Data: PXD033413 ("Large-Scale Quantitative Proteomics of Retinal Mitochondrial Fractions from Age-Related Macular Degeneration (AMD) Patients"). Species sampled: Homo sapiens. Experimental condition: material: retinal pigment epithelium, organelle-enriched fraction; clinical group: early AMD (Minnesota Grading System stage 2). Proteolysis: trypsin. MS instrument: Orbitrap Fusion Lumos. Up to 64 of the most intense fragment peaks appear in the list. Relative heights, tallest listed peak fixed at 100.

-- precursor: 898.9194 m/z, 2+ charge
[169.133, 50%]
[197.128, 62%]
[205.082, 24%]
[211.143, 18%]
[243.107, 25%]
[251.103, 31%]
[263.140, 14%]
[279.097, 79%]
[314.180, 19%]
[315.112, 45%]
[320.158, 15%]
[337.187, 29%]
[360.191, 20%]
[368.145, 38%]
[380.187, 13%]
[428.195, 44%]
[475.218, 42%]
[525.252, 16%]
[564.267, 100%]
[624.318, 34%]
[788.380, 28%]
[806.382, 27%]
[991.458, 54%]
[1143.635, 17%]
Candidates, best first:
1. GQGVYLGMPGC(cam)LPVYDA [90%]
Elemental formula: C80H121N19O24S2; Precursor mass error: -1.7 ppm; Share of listed intensity explained: 61%; Cleavages seen: 5 of 16; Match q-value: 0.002; Protein: Endoplasmic reticulum resident protein 29 (ERP29, P30040); Taxon: Homo sapiens; Termini: one end was not made by the enzyme; Stretches of unproven order: G1-G3, V4-M8, P9-L12, P13-V14, D16-A17
Interpreted peaks:
[169.133, 50%] = ?
[197.128, 62%] = ?
[205.082, 24%] = y2+
[211.143, 18%] = ?
[243.107, 25%] = b3+
[251.103, 31%] = ?
[263.140, 14%] = ?
[279.097, 79%] = ?
[314.180, 19%] = ?
[315.112, 45%] = int PGC(cam)
[320.158, 15%] = int GVY
[337.187, 29%] = ?
[360.191, 20%] = int PVY
[368.145, 38%] = y3+
[380.187, 13%] = ?
[428.195, 44%] = int PGC(cam)L
[475.218, 42%] = int PVYD
[525.252, 16%] = int PGC(cam)LP
[564.267, 100%] = y5+
[624.318, 34%] = int PGC(cam)LPV
[788.380, 28%] = b8-H2O+
[806.382, 27%] = b8+
[991.458, 54%] = y9+
[1143.635, 17%] = ?